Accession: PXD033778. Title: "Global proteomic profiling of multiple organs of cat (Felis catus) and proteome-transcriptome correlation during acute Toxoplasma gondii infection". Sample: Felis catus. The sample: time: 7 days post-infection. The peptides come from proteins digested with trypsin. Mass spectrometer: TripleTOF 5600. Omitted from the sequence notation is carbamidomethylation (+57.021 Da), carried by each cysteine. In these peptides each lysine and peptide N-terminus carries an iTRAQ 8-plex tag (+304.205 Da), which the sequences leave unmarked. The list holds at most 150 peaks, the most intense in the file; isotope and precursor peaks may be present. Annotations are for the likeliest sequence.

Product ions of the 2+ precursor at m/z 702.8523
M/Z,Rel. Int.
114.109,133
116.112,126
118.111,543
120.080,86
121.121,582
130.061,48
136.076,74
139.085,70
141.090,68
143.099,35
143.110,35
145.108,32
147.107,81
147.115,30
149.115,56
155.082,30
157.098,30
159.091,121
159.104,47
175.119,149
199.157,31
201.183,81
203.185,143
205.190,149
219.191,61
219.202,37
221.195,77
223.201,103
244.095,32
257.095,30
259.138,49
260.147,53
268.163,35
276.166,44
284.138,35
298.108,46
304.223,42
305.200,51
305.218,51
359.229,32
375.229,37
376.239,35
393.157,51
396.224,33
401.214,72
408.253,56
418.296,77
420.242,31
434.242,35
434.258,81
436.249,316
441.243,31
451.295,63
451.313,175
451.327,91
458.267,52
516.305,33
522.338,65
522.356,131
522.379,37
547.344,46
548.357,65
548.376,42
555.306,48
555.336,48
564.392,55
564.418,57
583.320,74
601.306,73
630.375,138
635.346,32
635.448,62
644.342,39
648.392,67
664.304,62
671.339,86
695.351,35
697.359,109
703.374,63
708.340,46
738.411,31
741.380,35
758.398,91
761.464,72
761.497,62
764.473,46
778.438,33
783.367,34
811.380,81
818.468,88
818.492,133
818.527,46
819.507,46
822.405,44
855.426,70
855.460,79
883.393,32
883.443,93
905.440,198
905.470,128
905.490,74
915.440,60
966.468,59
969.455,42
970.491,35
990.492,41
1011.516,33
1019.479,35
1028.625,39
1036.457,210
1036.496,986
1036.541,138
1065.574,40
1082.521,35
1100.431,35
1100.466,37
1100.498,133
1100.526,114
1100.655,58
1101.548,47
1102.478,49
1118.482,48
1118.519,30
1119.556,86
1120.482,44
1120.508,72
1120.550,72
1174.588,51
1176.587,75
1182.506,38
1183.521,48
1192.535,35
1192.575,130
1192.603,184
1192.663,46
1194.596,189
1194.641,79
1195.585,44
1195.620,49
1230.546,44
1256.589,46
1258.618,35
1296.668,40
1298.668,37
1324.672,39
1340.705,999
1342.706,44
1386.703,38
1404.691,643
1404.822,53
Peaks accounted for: 175.119 [y1 +R]; 276.166 [y2 +T]; 375.229 [y3 +V]; 708.340 [y5 +WM[Oxidation]]; 822.405 [y6 +N]; 969.455 [y7 +F]; 436.249 [b1 +M]; 583.320 [b2 +F]; 697.359 [b3 +N]; 883.443 [b4 +W]; 259.138 [y2-NH3]; 408.253 [a1]; 555.336 [a2]; 159.091 [imm W]; 114.109 [reporter ion]; 116.112 [reporter ion]; 118.111 [reporter ion]; 121.121 [reporter ion]
Match: MFNWM[Oxidation]VTR
Est. probability: 0.90
Elemental formula: C56[13C]7H97N16[15N]O15S2
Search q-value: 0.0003
Order not shown by the fragments: none